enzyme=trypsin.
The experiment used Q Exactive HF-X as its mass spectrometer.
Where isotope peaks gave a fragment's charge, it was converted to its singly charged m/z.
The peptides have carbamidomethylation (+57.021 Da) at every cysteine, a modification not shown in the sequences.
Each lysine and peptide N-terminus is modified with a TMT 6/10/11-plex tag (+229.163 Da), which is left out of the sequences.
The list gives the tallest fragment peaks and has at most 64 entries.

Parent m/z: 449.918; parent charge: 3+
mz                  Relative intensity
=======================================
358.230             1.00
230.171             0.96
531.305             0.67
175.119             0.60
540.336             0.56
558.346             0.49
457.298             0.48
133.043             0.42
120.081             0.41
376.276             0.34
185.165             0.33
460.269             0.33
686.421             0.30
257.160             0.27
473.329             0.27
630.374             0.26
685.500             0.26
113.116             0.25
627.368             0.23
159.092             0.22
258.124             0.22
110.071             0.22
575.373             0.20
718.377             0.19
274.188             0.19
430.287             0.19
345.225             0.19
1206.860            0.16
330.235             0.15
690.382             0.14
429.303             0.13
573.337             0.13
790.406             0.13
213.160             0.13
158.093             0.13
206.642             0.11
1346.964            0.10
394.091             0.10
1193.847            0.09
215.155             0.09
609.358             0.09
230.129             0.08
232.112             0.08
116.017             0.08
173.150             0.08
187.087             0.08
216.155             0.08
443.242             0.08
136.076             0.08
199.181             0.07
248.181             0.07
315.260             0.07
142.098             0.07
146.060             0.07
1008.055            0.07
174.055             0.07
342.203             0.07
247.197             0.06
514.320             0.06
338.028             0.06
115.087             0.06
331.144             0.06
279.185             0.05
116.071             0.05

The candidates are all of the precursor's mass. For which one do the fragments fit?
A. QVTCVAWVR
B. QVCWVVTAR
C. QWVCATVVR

QVTCVAWVR, option A.

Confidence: very strong
Peak assignments:
m/z 358.230: b_1
m/z 230.171: intact tag
m/z 531.305: y_4
m/z 175.119: y_1
m/z 540.336: b_3-H2O
m/z 558.346: b_3
m/z 457.298: b_2
m/z 133.043: C(cam) immonium
m/z 460.269: y_3
m/z 257.160: y_2-NH3
m/z 630.374: y_5
m/z 159.092: W immonium
m/z 258.124: AW internal
m/z 718.377: b_4
m/z 274.188: y_2
m/z 330.235: a_1
m/z 690.382: a_4
m/z 429.303: a_2
m/z 790.406: y_6
m/z 158.093: y_1-NH3
m/z 230.129: AW-CO internal
m/z 443.242: y_3-NH3
m/z 331.144: CVA internal